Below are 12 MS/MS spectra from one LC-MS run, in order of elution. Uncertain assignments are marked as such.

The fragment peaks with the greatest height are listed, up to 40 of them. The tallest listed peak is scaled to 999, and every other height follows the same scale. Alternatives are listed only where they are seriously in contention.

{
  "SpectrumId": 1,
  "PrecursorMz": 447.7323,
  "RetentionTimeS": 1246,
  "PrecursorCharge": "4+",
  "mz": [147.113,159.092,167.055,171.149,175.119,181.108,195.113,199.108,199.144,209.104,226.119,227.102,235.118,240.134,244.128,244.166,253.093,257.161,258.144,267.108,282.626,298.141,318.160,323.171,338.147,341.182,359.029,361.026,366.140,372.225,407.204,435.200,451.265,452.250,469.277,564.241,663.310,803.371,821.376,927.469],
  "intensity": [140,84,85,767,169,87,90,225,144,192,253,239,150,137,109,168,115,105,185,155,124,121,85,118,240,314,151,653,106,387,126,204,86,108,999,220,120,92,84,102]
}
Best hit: VVPEAHEVGTYHPPQK
Chance of being right: 90%
Fragment assignments:
ion	m/z
y1	147.113
a2	171.149
b2	199.144
y2-H2O	257.161
y2-NH3	258.144
internal PEA	298.141
internal PPQ	323.171
internal EAH	338.147
y3	372.225
internal PEAH	435.200
y4-H2O	451.265
y4-NH3	452.250
y4	469.277
internal PEAHE	564.241
internal PEAHEV	663.310
y8	927.469

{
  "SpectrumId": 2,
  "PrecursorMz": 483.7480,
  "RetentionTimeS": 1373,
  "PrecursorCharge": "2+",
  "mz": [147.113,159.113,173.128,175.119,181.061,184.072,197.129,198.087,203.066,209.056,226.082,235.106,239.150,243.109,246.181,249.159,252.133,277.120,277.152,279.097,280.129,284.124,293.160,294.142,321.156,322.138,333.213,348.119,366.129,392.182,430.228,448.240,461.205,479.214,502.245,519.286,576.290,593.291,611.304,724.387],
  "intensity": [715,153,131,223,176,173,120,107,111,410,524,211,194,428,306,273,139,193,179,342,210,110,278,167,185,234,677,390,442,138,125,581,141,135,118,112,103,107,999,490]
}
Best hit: NQLYDSVK
Chance of being right: 99%
Fragment assignments:
ion	m/z
y1	147.113
internal DS	203.066
b2-NH3	226.082
b2	243.109
y2	246.181
internal LY-CO	249.159
internal LY	277.152
internal YD	279.097
y3	333.213
internal YDS-H2O	348.119
internal YDS	366.129
internal LYD	392.182
y4-H2O	430.228
y4	448.240
internal LYDS	479.214
y5-H2O	593.291
y5	611.304
y6	724.387

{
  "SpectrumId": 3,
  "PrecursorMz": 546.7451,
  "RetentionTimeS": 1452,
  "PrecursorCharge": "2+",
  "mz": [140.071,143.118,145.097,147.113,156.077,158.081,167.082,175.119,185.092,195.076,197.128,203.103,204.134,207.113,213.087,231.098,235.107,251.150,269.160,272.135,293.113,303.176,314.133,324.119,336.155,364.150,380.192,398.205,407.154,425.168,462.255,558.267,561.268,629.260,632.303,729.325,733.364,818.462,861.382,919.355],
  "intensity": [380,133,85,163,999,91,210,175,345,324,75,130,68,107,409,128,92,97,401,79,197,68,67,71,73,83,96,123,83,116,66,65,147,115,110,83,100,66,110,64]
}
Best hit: ETETAYELH
Chance of being right: 99%
Fragment assignments:
ion	m/z
y1	156.077
a2	203.103
internal AY-CO	207.113
b2-H2O	213.087
b2	231.098
internal AY	235.107
y2-H2O	251.150
y2	269.160
y4-H2O++	272.135
internal YE	293.113
internal TAY	336.155
internal AYE	364.150
y3-H2O	380.192
y3	398.205
y4	561.268
y5	632.303
y6	733.364

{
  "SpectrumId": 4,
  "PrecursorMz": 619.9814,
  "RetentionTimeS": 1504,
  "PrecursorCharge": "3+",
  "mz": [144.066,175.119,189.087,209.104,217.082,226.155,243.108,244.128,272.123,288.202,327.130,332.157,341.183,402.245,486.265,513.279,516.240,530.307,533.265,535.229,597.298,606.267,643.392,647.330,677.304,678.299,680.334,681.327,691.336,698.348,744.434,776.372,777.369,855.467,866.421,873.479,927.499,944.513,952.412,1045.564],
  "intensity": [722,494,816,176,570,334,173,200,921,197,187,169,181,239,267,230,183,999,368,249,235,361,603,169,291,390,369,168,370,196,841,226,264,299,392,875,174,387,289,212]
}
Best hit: DTPKDQQTAETIQNIR
Chance of being right: 99%
Fragment assignments:
ion	m/z
y1	175.119
a2	189.087
b2	217.082
internal PK	226.155
internal QN	243.108
internal KD	244.128
y2	288.202
internal PKD	341.183
y3	402.245
y4-NH3	513.279
y4	530.307
internal PKDQQ	597.298
y5	643.392
internal PKDQQT	698.348
y6	744.434
y7-H2O	855.467
y7	873.479
y8-NH3	927.499
y8	944.513
y9	1045.564

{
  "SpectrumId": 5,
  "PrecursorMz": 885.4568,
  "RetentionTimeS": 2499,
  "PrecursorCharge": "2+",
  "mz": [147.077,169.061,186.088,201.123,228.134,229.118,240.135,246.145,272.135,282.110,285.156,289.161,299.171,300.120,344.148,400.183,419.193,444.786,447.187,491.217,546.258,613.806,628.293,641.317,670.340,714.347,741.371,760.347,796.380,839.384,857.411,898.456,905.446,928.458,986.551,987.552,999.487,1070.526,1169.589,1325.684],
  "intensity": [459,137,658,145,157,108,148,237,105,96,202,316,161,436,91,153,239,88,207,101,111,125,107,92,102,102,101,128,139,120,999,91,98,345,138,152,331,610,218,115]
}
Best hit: ANVDLDINKNEVQAVQ
Chance of being right: 99%
Fragment assignments:
ion	m/z
y1	147.077
b2-NH3	169.061
b2	186.088
y2-H2O	228.134
y2-NH3	229.118
y2	246.145
b3	285.156
y3-H2O	299.171
internal DLD	344.148
b4	400.183
b11++	613.806
b6	628.293
b7	741.371
y8-NH3	898.456

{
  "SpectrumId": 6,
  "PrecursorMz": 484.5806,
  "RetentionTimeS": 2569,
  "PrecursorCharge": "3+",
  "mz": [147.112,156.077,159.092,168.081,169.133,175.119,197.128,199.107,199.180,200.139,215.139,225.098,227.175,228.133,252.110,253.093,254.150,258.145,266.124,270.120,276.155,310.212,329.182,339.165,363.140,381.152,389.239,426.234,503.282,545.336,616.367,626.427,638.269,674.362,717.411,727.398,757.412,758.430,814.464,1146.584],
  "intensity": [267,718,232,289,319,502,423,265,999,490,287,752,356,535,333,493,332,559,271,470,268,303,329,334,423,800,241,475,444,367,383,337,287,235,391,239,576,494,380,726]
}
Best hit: N[Deamidated]HQWAPTINIEK
Chance of being right: 95%
Fragment assignments:
ion	m/z
y1	147.112
imm. W	159.092
a2	225.098
b2	253.093
y2-H2O	258.145
y2	276.155
internal TIN	329.182
b3-H2O	363.140
b3	381.152
y3	389.239
internal PTIN	426.234
y4	503.282
y5	616.367
b5	638.269
y6	717.411
y7	814.464

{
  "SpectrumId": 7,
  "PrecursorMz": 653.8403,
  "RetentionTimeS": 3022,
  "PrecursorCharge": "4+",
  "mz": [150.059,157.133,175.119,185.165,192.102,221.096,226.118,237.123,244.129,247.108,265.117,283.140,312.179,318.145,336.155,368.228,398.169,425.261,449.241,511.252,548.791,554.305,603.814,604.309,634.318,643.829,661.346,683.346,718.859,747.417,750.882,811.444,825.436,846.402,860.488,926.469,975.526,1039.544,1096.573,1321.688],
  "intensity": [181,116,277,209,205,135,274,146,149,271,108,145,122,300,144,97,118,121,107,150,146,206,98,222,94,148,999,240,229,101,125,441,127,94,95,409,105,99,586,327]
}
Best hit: YTAIVDGSGVLVDPQGIDKEELHR as its M+1 isotope
Chance of being right: 99%
Fragment assignments:
ion	m/z
y1	175.119
internal PQ	226.118
a2	237.123
internal DK	244.129
b2-H2O	247.108
b2	265.117
internal PQG	283.140
y2	312.179
b3-H2O	318.145
b3	336.155
internal DPQG	398.169
y3	425.261
b4	449.241
internal PQGID	511.252
y9++	548.791
y4	554.305
y10-H2O++	603.814
y10-NH3++	604.309
y11++	661.346
y5	683.346
y12++	718.859
y6	811.444
b9-H2O	846.402
y7	926.469
y8	1039.544
y9	1096.573
y11	1321.688

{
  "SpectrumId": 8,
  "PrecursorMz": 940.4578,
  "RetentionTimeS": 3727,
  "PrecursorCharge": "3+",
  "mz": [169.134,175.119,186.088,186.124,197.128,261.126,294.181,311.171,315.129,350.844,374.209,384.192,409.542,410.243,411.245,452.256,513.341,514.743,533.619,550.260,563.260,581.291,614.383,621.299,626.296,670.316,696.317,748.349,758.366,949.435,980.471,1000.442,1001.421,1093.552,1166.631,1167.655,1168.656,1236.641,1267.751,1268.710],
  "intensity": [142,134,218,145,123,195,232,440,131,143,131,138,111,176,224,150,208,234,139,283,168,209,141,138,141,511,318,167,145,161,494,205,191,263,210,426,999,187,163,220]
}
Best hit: PTTAAGGNPFGGAAAGQSAAALGQVDESAFK
Chance of being right: 60%
Fragment assignments:
ion	m/z
internal AGG	186.088
y2	294.181
y4	452.256
y5	581.291
b8	670.316
y6	696.317
y9	980.471
y10	1093.552

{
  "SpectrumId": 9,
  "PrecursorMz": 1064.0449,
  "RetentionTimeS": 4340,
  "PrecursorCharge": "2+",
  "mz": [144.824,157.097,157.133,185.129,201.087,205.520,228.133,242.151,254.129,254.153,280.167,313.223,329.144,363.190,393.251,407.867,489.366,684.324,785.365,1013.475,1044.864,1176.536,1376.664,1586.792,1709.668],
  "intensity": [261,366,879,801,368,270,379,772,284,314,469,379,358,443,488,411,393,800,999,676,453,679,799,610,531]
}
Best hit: AIGVAEPLSIYVETYGTSEK
Chance of being right: 90%
Fragment assignments:
ion	m/z
internal GV	157.097
a2	157.133
b2	185.129
internal AE	201.087
internal GVA	228.133
b3	242.151
y3	363.190
y6	684.324
y7	785.365
y9	1013.475
y10	1176.536
y12	1376.664
y14	1586.792

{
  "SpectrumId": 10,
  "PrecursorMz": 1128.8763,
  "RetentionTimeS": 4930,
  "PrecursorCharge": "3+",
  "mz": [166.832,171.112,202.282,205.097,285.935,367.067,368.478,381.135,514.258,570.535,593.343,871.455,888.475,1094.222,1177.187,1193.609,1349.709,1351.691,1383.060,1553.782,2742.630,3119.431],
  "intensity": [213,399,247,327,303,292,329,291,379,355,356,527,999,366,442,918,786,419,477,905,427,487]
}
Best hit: VAAGFGDEIVNEADVDDIGFGVGFTPLNTC[Carbamidomethyl]KR as its M+1 isotope
Chance of being right: 45%
Not ruled out: VAAGFGDEIVN[Deamidated]EADVDDIGFGVGFTPLNTC[Carbamidomethyl]KR 15%
The 1 Da shift has two readings: isotope or deamidation.
Fragment assignments (first sequence):
ion	m/z
b2	171.112
internal GF	205.097
y7-NH3	871.455
y7	888.475
y10	1193.609
y12	1349.709
y14	1553.782

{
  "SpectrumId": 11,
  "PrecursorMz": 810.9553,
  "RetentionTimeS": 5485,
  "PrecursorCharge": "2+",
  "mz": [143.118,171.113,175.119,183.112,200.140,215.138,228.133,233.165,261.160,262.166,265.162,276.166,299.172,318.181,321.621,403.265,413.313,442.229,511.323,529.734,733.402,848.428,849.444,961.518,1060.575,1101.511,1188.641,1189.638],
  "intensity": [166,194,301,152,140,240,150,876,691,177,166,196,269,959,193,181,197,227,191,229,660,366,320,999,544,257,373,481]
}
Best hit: FLGLQVLDNVIMTR as its M+2 isotope
Chance of being right: 99%
Fragment assignments:
ion	m/z
internal LG-CO	143.118
internal LG	171.113
y1	175.119
internal QV-CO	200.140
internal QV	228.133
a2	233.165
b2	261.160
y2	276.166
internal GLQ	299.172
b3	318.181
internal VLDN	442.229
y6	733.402
y7	848.428
y8	961.518
y9	1060.575
y10	1188.641
y10 M+1	1189.638

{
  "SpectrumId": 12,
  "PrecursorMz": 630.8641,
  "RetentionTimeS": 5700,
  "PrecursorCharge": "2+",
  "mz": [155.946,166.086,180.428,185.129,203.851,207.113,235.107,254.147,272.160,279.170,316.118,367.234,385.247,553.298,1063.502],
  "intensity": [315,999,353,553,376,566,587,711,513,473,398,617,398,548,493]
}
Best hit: IASIILNDAALF
Chance of being right: 90%
Fragment assignments:
ion	m/z
y1	166.086
b2	185.129
b3-H2O	254.147
b3	272.160
y2	279.170
b4-H2O	367.234
b4	385.247

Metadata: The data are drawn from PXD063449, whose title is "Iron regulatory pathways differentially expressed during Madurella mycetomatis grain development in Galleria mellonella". This one is from Madurella mycetomatis. Madurella mycetomatis grain formation was studied in a Galleria mellonella larval infection model by transcriptomics. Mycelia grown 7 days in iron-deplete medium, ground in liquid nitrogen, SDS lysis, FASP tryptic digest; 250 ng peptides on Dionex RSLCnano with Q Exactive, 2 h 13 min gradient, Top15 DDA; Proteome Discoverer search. Sample details: strain: MM55; material: mycelia; treatment: iron limitation; time: 7 days; medium: iron-deplete yeast nitrogen base with glucose and glutamine, pH 6.5; extract: SDS lysate, FASP tryptic digest. Digestion enzyme: trypsin. Peptides were fragmented with HCD and the spectra were recorded on Q Exactive.